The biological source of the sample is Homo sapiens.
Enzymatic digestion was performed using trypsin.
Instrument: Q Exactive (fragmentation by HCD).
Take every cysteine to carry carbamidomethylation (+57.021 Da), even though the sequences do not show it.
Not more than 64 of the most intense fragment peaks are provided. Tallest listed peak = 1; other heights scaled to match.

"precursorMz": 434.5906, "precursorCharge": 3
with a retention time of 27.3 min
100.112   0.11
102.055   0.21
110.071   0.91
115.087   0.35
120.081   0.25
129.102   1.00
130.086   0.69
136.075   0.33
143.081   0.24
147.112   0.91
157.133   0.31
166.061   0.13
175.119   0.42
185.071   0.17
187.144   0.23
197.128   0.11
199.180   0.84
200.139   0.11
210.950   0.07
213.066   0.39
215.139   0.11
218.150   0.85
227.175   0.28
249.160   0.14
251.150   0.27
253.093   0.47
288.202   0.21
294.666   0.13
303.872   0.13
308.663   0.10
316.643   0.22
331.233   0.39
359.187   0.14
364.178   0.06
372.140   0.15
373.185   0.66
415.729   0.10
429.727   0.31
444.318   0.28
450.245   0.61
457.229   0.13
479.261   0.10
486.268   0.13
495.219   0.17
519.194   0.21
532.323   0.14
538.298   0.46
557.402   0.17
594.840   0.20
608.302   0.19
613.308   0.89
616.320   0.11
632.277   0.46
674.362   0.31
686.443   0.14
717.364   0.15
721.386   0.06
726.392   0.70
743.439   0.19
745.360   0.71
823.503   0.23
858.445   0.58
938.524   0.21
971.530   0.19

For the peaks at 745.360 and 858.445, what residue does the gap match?
A difference of 113.085 is observed; it matches leucine or isoleucine (L/I), residue mass 113.084.

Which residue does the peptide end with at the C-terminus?
Lysine, symbol K.

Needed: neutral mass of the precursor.
From (m/z − 1.00728) × 3 we get 1300.750 Da.

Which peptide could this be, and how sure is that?
LLHDHELLLAK (very high)

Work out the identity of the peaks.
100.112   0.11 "?"
102.055   0.21 "E immonium"
110.071   0.91 "H immonium"
115.087   0.35 "?"
120.081   0.25 "?"
129.102   1.00 "y1-H2O"
130.086   0.69 "y1-NH3"
136.075   0.33 "?"
143.081   0.24 "?"
147.112   0.91 "y1"
157.133   0.31 "?"
166.061   0.13 "?"
175.119   0.42 "?"
185.071   0.17 "?"
187.144   0.23 "?"
197.128   0.11 "?"
199.180   0.84 "a2"
200.139   0.11 "y2-H2O"
210.950   0.07 "?"
213.066   0.39 "?"
215.139   0.11 "?"
218.150   0.85 "y2"
227.175   0.28 "b2"
249.160   0.14 "?"
251.150   0.27 "LH internal"
253.093   0.47 "HD internal"
288.202   0.21 "?"
294.666   0.13 "?"
303.872   0.13 "?"
308.663   0.10 "b5 2+"
316.643   0.22 "?"
331.233   0.39 "y3"
359.187   0.14 "?"
364.178   0.06 "b6-H2O 2+"
372.140   0.15 "?"
373.185   0.66 "b6 2+"
415.729   0.10 "?"
429.727   0.31 "b7 2+"
444.318   0.28 "y4"
450.245   0.61 "?"
457.229   0.13 "?"
479.261   0.10 "b4"
486.268   0.13 "b8 2+"
495.219   0.17 "DHEL internal"
519.194   0.21 "HDHE internal"
532.323   0.14 "?"
538.298   0.46 "y9 2+"
557.402   0.17 "y5"
594.840   0.20 "y10 2+"
608.302   0.19 "?"
613.308   0.89 "?"
616.320   0.11 "b5"
632.277   0.46 "?"
674.362   0.31 "?"
686.443   0.14 "y6"
717.364   0.15 "a6"
721.386   0.06 "?"
726.392   0.70 "?"
743.439   0.19 "?"
745.360   0.71 "b6"
823.503   0.23 "y7"
858.445   0.58 "b7"
938.524   0.21 "y8"
971.530   0.19 "b8"